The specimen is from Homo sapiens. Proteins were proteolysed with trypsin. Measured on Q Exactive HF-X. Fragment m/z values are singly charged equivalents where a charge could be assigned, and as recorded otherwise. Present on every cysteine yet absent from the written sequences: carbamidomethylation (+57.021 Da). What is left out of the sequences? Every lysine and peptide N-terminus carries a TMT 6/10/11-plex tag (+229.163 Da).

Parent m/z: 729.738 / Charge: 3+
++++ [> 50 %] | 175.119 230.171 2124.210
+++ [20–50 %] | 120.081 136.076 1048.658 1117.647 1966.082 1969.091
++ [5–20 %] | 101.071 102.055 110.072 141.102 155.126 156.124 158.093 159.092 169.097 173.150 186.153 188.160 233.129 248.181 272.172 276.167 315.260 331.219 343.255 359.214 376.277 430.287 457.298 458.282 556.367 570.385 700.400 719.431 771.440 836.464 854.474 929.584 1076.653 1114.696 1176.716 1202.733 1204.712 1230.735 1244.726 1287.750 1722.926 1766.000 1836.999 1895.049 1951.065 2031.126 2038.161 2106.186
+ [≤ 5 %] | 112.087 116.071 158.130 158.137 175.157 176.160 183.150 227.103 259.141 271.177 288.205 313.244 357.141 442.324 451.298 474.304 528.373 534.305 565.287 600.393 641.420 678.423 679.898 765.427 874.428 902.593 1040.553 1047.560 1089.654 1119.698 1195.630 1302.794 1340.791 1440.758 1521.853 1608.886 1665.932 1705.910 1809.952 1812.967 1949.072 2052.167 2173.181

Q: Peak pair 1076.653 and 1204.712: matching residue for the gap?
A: A gap of 128.059 fits glutamine (Q), residue mass 128.059.

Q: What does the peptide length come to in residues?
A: It contains 14 residues.

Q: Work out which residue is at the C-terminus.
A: Arginine (R)

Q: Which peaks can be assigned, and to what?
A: 175.119 [y1]; 288.205 [y2]; 765.427 [y6]; 836.464 [y7]; 359.214 [b1]; 458.282 [b2]; 929.584 [b4]; 1076.653 [b5]; 1204.712 [b6]; 158.093 [y1-NH3]; 271.177 [y2-NH3]; 1047.560 [y9-CH4SO]; 1665.932 [y12-CH4SO]; 1287.750 [b7-CH4SO]; 1521.853 [b9-CH4SO]; 1608.886 [b10-CH4SO]; 1722.926 [b11-CH4SO]; 331.219 [a1]; 430.287 [a2]; 1048.658 [a5]; 1176.716 [a6]; 101.071 [Q immonium]; 102.055 [E immonium]; 112.087 [R-NH3 immonium]; 120.081 [F immonium]; 136.076 [Y immonium]; 230.171 [intact tag]

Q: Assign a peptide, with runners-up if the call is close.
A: EVNKFQM(ox)AYSNLLR - secure

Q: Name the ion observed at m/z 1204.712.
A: m/z 1204.712 = b6; the first 6 residues (EVNKFQ), charge 1+.